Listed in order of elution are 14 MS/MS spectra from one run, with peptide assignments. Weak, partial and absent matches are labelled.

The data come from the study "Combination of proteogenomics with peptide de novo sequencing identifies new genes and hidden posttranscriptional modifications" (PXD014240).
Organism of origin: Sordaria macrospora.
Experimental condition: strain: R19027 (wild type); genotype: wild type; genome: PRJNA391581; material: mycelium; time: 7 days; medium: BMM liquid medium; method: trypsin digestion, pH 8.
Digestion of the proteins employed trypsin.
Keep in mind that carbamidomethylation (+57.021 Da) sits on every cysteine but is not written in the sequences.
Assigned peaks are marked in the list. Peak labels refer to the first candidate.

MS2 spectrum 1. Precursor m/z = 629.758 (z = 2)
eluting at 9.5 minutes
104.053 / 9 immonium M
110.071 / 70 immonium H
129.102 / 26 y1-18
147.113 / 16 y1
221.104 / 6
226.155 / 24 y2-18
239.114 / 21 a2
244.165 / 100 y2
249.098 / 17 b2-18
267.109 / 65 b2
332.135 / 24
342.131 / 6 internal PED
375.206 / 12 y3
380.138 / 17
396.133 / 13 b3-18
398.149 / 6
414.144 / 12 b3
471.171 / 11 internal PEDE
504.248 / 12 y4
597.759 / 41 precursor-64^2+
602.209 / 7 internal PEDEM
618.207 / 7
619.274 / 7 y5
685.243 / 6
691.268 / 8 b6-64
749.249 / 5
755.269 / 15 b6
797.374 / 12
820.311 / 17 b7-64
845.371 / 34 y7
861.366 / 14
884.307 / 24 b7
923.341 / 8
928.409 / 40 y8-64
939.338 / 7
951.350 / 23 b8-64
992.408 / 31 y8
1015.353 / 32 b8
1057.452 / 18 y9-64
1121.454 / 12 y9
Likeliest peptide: HEM(ox)PEDEMPK
Certainty: 99%
Modifications: oxidation on M3; Explained intensity: 87%; Order not fixed by the main ion series: P4-E5

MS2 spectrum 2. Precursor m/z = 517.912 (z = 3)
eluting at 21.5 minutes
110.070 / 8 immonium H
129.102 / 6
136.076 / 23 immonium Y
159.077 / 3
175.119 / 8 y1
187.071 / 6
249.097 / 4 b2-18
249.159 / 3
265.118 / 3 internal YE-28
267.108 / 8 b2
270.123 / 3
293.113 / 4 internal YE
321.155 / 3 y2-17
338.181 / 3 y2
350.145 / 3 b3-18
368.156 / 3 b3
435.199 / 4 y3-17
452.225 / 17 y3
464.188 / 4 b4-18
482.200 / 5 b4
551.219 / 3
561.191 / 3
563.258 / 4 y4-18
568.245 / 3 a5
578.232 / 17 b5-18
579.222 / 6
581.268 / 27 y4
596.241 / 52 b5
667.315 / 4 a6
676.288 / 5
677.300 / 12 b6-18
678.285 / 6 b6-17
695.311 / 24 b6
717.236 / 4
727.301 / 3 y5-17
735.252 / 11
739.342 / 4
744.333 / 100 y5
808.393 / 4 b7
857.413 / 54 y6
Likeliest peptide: EHTNNVLYENYR
Certainty: 99%
Modifications: none; Explained intensity: 88%; Order not fixed by the main ion series: E1-H2

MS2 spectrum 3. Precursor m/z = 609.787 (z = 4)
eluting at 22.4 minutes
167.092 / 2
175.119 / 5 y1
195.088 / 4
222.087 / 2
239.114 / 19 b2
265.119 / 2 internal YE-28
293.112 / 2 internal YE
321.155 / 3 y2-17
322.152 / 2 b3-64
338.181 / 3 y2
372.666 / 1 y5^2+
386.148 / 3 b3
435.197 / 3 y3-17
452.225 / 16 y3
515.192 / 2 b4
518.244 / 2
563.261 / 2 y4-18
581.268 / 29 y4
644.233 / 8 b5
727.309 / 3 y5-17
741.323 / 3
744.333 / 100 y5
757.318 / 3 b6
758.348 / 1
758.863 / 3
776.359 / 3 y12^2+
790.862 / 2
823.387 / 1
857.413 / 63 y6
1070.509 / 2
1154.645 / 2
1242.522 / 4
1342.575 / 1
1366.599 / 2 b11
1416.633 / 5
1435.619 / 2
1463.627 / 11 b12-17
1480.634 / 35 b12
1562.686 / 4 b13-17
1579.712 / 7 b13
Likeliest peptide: THM(ox)EELKEHTNNVLYENYR
Certainty: 99%
Modifications: oxidation on M3; Explained intensity: 90%; Order not fixed by the main ion series: T1-H2, E8-N11

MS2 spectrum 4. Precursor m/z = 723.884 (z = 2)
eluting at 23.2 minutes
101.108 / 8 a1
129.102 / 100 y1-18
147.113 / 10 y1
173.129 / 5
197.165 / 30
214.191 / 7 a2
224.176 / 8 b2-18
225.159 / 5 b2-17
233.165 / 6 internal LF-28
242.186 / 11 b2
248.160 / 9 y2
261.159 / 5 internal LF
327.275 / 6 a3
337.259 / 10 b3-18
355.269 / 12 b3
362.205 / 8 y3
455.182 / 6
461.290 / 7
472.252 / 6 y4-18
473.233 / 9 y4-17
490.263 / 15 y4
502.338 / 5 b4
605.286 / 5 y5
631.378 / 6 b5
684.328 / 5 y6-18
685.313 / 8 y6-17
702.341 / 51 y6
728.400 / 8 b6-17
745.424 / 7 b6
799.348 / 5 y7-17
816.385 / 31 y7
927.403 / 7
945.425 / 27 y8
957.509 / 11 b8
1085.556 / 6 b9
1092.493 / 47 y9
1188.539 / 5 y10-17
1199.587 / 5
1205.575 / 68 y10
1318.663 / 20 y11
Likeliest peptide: KILFENPDQNTK
Certainty: 99%
Modifications: none; Explained intensity: 90%; Order not fixed by the main ion series: none

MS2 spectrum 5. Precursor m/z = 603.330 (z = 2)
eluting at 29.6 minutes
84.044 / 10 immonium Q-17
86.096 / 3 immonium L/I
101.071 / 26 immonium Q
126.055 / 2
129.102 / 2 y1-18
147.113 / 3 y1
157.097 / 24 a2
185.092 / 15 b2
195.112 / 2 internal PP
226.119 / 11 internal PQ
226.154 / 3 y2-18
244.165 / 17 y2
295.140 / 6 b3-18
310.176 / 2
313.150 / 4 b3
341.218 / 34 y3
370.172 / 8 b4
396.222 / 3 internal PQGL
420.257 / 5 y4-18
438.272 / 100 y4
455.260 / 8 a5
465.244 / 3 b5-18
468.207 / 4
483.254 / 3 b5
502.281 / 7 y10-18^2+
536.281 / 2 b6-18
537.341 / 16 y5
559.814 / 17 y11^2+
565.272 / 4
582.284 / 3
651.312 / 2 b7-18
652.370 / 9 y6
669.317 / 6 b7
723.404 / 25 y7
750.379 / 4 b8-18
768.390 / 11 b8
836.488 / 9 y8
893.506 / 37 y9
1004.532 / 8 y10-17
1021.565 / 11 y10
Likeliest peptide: SPQGLADVPPPK
Certainty: 99%
Modifications: none; Explained intensity: 97%; Order not fixed by the main ion series: none

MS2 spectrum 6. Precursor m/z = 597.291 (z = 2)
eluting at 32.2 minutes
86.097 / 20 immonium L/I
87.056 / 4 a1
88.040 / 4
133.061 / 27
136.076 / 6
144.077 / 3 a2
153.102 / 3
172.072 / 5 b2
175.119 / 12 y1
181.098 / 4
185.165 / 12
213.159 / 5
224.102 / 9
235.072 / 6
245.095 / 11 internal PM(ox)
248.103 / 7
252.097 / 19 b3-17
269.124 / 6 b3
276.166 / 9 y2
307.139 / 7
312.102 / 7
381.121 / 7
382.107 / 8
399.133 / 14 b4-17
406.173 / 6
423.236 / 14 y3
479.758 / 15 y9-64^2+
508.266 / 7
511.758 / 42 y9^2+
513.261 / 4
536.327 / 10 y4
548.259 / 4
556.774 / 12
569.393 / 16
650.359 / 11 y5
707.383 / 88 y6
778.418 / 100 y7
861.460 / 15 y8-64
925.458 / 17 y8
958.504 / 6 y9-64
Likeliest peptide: NGPM(ox)AGNLFTR
Certainty: 99%
Modifications: oxidation on M4; Explained intensity: 72%; Order not fixed by the main ion series: N1-G2

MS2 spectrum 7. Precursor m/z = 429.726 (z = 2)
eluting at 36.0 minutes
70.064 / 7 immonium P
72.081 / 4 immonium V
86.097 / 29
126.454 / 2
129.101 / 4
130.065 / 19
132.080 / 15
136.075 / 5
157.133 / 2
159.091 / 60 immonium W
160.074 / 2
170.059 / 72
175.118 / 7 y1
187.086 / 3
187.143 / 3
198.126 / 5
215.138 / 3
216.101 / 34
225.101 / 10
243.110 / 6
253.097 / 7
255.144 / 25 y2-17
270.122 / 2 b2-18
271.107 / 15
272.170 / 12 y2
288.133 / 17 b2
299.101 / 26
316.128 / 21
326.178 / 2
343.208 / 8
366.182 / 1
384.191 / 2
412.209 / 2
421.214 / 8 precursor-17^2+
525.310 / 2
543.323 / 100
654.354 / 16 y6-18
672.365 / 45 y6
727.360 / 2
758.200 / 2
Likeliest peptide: WTAEVPR
Certainty: 95%
Modifications: none; Explained intensity: 33%; Order not fixed by the main ion series: A3-V5

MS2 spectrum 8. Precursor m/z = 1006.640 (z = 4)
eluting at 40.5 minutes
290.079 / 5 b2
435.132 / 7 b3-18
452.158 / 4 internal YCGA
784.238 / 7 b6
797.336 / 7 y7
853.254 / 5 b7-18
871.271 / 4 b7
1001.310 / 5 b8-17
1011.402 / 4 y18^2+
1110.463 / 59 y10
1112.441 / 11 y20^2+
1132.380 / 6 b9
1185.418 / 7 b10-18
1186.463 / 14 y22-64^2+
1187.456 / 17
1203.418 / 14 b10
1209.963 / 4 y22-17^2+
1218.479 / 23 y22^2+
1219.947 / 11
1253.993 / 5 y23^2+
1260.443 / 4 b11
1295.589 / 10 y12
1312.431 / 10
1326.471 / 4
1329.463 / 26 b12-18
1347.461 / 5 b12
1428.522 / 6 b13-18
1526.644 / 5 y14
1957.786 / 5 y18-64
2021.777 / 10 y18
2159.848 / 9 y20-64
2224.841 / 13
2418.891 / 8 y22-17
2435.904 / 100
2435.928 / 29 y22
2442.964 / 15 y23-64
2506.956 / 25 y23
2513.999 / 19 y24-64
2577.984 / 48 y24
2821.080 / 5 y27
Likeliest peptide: ECYCGNSFNAGSVAAPDSDCSM(ox)TCAGKPSEYCGAGNR
Certainty: 90%
Modifications: oxidation on M22; Explained intensity: 73%; Order not fixed by the main ion series: E1-C2, Y3-N6, F8-N9, P16-D17, S18-D19, C20-T23, C24-A25, G26-K27, P28-E30, Y31-R37

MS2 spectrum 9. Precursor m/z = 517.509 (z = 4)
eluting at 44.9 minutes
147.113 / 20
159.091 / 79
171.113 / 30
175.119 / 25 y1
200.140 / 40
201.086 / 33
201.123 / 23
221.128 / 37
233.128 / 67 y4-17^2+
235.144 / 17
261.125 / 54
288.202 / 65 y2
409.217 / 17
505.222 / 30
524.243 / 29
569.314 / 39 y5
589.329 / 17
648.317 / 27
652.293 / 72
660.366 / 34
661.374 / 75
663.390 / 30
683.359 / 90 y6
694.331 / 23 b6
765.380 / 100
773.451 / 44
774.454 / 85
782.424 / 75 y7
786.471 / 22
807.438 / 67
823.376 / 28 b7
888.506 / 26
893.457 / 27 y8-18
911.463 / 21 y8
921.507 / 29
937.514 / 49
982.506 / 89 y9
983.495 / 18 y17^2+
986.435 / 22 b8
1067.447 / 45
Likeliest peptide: TKTTFDEYVAEVNSGHLR
Certainty: 99%
Modifications: none; Explained intensity: 34%; Order not fixed by the main ion series: K2-D6, S14-H16

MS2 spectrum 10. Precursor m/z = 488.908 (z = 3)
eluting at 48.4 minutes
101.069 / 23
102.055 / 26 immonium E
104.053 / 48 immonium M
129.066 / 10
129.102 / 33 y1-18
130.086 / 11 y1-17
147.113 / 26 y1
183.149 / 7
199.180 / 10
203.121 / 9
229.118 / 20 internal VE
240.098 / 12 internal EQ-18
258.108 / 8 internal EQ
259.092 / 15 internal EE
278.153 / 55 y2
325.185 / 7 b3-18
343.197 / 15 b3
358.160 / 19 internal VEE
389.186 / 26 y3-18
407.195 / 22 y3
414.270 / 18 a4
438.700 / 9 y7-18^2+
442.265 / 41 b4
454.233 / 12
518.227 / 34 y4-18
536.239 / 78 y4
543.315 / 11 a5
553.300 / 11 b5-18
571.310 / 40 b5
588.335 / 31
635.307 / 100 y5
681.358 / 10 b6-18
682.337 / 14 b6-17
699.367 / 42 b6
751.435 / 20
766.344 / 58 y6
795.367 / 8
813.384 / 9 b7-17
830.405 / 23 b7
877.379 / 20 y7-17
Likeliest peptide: KVDVEQMVEEMK
Certainty: 99%
Modifications: none; Explained intensity: 87%; Order not fixed by the main ion series: K1-D3

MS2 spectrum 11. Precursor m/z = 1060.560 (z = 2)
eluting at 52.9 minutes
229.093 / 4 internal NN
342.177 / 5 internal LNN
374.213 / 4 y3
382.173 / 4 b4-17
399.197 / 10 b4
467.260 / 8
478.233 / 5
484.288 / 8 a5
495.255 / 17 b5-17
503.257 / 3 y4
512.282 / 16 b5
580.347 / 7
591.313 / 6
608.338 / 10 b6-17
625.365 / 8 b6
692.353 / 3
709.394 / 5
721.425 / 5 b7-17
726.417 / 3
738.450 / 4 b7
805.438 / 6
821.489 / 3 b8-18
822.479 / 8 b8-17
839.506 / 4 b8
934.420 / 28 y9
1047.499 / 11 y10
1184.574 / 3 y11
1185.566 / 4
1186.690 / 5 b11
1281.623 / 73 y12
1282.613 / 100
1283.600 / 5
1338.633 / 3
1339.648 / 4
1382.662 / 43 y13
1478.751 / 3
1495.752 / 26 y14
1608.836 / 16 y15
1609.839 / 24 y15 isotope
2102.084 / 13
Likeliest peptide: GLNNIILTPHIGGSTEEAQR
Certainty: 99%
Modifications: none; Explained intensity: 66%; Order not fixed by the main ion series: G1-N4, G12-E16, A18-R20

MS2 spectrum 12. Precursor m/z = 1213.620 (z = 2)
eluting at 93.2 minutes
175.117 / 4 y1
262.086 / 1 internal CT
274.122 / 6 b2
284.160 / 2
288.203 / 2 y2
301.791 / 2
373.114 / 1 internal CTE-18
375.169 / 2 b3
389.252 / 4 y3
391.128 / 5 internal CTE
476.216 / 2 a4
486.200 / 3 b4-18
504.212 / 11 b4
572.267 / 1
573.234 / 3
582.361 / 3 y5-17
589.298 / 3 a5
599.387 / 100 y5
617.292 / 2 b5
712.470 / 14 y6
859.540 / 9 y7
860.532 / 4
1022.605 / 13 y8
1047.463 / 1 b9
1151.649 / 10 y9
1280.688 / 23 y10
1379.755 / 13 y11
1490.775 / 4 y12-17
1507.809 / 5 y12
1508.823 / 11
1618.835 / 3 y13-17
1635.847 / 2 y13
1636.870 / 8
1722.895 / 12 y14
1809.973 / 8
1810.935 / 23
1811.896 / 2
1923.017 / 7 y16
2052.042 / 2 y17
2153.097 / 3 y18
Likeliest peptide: ICTELSSQQVEEYFIPLTIR
Certainty: 99%
Modifications: only the fixed ones; Explained intensity: 81%; Order not fixed by the main ion series: I1-C2, P16-L17

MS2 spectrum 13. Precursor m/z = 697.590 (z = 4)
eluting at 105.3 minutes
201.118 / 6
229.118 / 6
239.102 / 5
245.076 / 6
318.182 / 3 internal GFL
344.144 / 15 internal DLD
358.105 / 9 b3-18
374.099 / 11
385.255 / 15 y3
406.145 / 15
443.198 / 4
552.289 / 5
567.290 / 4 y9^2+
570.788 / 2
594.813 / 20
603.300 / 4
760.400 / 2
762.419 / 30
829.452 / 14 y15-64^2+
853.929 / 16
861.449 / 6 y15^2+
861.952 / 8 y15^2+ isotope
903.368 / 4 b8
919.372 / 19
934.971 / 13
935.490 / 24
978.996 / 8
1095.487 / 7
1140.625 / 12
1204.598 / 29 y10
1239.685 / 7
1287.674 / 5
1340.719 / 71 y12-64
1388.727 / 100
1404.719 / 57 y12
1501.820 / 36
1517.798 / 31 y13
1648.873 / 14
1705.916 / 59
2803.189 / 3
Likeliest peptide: EMDLDEVAYGFLTVANETM(ox)TRPIR
Certainty: 50%
Also possible: EM(ox)DLDEVAYGFLTVANETMTRPIR (35%)

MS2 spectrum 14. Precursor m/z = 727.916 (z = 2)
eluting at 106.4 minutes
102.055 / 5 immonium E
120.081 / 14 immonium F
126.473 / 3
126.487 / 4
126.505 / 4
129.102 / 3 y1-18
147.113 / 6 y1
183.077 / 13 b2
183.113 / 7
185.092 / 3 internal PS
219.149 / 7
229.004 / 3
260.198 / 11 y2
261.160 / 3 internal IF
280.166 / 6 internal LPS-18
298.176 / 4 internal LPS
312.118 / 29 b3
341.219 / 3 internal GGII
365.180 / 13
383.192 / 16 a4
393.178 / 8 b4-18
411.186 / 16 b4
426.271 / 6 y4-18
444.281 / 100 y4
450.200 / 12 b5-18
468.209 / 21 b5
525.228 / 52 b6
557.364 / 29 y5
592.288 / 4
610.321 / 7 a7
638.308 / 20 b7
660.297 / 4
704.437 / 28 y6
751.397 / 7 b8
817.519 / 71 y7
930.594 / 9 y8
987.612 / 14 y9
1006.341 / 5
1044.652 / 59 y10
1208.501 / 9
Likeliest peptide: (pyro)-QAEVGGIIFLPSIK
Certainty: 99%
Modifications: cyclisation to pyroglutamate on the N-terminus; Explained intensity: 90%; Order not fixed by the main ion series: Q1-A2, P11-S12